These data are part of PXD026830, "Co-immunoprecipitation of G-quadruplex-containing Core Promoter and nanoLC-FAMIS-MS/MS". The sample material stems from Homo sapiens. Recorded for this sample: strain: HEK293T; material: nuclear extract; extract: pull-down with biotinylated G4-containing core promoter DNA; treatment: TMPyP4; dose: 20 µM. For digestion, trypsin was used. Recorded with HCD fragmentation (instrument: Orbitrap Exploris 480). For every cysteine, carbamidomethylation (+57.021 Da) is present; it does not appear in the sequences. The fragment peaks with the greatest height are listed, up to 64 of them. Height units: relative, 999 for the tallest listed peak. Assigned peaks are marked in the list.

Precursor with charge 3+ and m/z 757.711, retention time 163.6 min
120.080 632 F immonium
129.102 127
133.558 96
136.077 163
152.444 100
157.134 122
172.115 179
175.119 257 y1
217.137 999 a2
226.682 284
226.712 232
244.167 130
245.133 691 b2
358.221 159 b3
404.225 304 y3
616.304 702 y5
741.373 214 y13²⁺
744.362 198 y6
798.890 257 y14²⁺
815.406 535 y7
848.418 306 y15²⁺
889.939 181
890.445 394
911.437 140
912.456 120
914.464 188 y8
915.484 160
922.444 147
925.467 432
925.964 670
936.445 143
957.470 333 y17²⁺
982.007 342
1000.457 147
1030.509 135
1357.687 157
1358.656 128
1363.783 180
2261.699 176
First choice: MLIAM[Oxidation]VDVIFADVAQPDQTR and a sodium ion in place of a proton (+21.982 Da), position not fixed by the fragments (confidence 90%)
From protein: rRNA 2'-O-methyltransferase fibrillarin (FBL, P22087) | Position in protein: 225-244 | Organism: Homo sapiens | Neutral mass: 2270.111 Da